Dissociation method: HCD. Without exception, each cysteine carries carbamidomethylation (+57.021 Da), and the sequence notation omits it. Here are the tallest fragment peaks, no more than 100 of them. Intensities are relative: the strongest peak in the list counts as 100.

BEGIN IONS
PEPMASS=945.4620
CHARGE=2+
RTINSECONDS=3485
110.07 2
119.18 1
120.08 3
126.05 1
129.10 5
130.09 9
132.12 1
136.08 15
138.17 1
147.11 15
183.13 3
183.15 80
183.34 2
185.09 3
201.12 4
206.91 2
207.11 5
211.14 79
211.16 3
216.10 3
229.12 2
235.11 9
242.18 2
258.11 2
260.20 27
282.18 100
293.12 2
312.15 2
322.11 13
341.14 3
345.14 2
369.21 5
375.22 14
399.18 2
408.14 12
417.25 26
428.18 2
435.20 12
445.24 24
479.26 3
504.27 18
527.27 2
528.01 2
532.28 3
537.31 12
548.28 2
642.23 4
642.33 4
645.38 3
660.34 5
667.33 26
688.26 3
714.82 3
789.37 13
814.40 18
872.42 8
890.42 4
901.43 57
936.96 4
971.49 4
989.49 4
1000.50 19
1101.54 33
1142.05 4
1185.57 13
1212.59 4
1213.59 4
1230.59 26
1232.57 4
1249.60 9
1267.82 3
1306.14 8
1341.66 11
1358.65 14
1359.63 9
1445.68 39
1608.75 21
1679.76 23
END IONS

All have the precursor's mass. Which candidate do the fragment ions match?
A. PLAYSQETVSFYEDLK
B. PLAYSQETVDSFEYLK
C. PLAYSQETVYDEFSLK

Which one? A, PLAYSQETVSFYEDLK. b and y ions matched in the spectrum: 22 for A, 18 for B and 18 for C.

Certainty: near certain
Fragment matches: 282.18 (b3+), 183.15 (a2+), 211.14 (b2+), 901.43 (y7+), 1445.68 (y12+), 1101.54 (y9+), 260.20 (y2+), 417.25 (a4+), 667.33 (y5+), 1230.59 (y10+), 445.24 (b4+), 1679.76 (y14+), 1608.75 (y13+), 1000.50 (y8+), 814.40 (y6+), 504.27 (y4+), 136.08 (immonium Y), 147.11 (y1+), 375.22 (y3+), 1358.65 (y11+), 789.37 (b7+), 408.14 (internal YED), 130.09 (y1-NH3+), 235.11 (internal AY), 872.42 (b8-H2O+), 129.10 (y1-H2O+), 660.34 (b6+), 207.11 (internal AY-CO), 201.12 (internal TV), 936.96 (precursor-NH3++), 890.42 (b8+), 642.33 (b6-H2O+), 989.49 (b9+), 1213.59 (y10-H2O+ 13C), 971.49 (b9-H2O+), 1212.59 (y10-H2O+), 216.10 (internal SQ), 532.28 (b5+), 120.08 (immonium F), 293.12 (internal YE), 345.14 (internal SQE), 242.18 (y2-H2O+), 258.11 (internal QE), 229.12 (internal DL)